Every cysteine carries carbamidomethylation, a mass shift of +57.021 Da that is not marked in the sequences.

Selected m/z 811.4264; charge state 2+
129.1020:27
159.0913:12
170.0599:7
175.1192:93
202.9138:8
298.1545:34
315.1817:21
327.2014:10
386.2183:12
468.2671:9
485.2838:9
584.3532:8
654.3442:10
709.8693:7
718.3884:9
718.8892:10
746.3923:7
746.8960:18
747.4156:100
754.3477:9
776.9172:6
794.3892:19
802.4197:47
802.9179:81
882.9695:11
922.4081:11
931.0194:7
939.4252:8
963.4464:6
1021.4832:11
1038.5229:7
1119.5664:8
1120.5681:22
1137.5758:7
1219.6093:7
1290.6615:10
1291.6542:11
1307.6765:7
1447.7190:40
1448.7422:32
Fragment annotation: Imm-W (159.0913); y1 (175.1192); b2-17 (298.1545); b2 (315.1817); b3 (386.2183); b4-17 (468.2671); b4 (485.2838); b5 (584.3532); y12(2+) (654.3442); y13-17(2+) (709.8693); y13(2+) (718.3884); y13(2+) iso1 (718.8892); parent-18(2+) (802.4197); parent-17(2+) (802.9179); y8-17 (922.4081); y8 (939.4252); y9-17 (1021.4832); b10 (1119.5664); y10 (1137.5758); y11-17 (1219.6093); y12-17 (1290.6615); y12-17 iso1 (1291.6542); y12 (1307.6765); b13 (1447.7190)
Proposed peptide: WKAVVVGSYERGDR (firm)
Elemental formula: C72H112N22O21
Calculated mass: 1620.8372 Da
Cleavages seen: 8 of 13
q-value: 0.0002
Source protein: Transcriptional regulator (DNA-binding protein) (FRAAL5240, Q0RF75)
Position in protein: 38-51
Protein's organism: Frankia alni
Measured neutral mass: 1620.838 Da
Order taken from the database: G7-E10, R11-D13

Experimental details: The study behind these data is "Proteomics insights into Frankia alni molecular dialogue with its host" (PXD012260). This one is from Frankia alni ACN14a. Recorded for this sample: strain: ACN14a. Enzymatic digestion was performed using trypsin. The data come from Q Exactive.